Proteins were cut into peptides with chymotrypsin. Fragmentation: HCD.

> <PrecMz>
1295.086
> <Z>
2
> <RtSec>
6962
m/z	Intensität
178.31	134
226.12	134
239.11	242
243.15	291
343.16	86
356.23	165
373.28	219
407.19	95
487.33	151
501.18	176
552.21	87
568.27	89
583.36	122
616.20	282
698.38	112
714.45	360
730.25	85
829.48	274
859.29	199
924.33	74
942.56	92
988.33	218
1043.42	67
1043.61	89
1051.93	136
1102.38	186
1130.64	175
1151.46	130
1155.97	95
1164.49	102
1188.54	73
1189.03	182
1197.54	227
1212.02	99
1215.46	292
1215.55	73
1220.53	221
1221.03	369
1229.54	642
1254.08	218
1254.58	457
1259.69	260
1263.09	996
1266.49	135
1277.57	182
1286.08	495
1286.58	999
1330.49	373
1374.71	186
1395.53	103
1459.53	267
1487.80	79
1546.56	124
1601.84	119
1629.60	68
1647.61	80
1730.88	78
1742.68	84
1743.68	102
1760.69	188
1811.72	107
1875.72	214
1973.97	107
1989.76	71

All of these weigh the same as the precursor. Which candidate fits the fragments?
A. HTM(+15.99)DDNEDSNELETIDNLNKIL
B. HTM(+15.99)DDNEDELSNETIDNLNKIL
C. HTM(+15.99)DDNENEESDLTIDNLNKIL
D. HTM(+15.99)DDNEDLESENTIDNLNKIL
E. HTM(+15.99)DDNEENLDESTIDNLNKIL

HTM(+15.99)DDNEENLDESTIDNLNKIL, choice E.

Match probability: 99%
Peak assignments: 373.28 (y3) | 487.33 (y4) | 714.45 (y6) | 829.48 (y7) | 942.56 (y8) | 1043.61 (y9) | 1130.64 (y10) | 1259.69 (y11) | 1374.71 (y12) | 1487.80 (y13) | 1601.84 (y14) | 1730.88 (y15) | 1973.97 (y17) | 239.11 (b2) | 501.18 (b4) | 616.20 (b5) | 730.25 (b6) | 859.29 (b7) | 988.33 (b8) | 1102.38 (b9) | 1215.46 (b10) | 1330.49 (b11) | 1459.53 (b12) | 1546.56 (b13) | 1647.61 (b14) | 1760.69 (b15) | 1875.72 (b16) | 1989.76 (b17) | 1051.93 (b18++) | 1229.54 (b21++) | 552.21 (b5-CH4SO) | 924.33 (b8-CH4SO) | 1151.46 (b10-CH4SO) | 1266.49 (b11-CH4SO) | 1395.53 (b12-CH4SO) | 1629.60 (b14-H2O) | 1742.68 (b15-H2O) | 1743.68 (b15-NH3) | 1811.72 (b16-CH4SO) | 1043.42 (b18-NH3++) | 1164.49 (b20-NH3++) | 1220.53 (b21-H2O++) | 1221.03 (b21-NH3++) | 1263.09 (precursor-CH4SO++) | 1286.08 (precursor-H2O++) | 1286.58 (precursor-NH3++) | 243.15 (NK internal) | 343.16 (NLD internal) | 356.23 (LNK internal)